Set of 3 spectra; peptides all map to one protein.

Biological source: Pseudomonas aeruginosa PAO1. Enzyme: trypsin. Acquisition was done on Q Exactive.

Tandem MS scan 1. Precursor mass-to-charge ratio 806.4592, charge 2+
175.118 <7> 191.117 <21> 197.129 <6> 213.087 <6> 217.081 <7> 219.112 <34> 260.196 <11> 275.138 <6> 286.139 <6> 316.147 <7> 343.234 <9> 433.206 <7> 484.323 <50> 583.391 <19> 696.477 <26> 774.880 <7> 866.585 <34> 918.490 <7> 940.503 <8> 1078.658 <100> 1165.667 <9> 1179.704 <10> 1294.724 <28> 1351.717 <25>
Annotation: 175.12: y1 +R, 484.32: y4 +PVI, 583.39: y5 +V, 696.48: y6 +L, 866.59: y8 +GL, 1078.66: y10 +PD, 1179.70: y11 +T, 1294.72: y12 +D, 219.11: b2 +FA, 433.21: b4 +VD, 191.12: a2, 197.13: int VP, 213.09: int PD, 217.08: int DT, 286.14: int AVD, 316.15: int VDT
Proposed sequence: FAVDTPDGLLVPVIR (0.99)

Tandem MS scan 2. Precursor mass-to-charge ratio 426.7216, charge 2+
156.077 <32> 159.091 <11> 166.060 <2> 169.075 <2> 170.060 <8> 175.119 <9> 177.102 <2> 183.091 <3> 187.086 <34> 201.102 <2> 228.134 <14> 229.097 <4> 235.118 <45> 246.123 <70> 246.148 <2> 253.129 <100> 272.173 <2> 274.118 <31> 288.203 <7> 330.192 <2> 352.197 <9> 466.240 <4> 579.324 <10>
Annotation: 156.08: y1 +H, 253.13: y2 +P, 352.20: y3 +V, 466.24: y4 +N, 579.32: y5 +L, 274.12: b2 +SW, 235.12: y2-H2O, 246.12: a2, 228.13: int LN, 159.09: imm W
Proposed sequence: SWLNVPH (0.98)

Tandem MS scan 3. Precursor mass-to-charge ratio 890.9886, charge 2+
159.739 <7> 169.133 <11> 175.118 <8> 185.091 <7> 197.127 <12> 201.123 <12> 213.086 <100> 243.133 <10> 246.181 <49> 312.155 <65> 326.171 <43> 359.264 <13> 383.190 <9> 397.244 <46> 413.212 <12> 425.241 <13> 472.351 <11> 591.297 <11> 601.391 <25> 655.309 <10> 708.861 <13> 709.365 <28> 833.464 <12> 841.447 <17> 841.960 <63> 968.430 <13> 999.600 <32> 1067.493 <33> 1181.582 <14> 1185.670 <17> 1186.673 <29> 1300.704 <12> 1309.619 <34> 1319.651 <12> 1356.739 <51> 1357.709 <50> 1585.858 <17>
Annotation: 246.18: y2 +VK, 359.26: y3 +L, 472.35: y4 +L, 601.39: y5 +E, 999.60: y9, 1185.67: y11 +GE, 1356.74: y13 +GN, 841.45: y16^2 +PDI, 197.13: b2 +VP, 312.16: b3 +D, 425.24: b4 +I, 968.43: b10, 1067.49: b11 +V, 1309.62: b13 +IE, 169.13: a2, 397.24: a4, 185.09: int PD-CO, 213.09: int PD, 243.13: int IE, 326.17: int PDI, 383.19: int PDIG
Proposed sequence: VPDIGNGEGEVIELLVK (0.99)

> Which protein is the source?
Dihydrolipoyllysine-residue acetyltransferase component of pyruvate dehydrogenase complex (aceF, Q59638).

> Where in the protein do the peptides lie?
VPDIGNGEGEVIELLVK (7-23), SWLNVPH (338-344), FAVDTPDGLLVPVIR (415-429).

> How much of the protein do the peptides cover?
Coverage 7% (39/547 residues).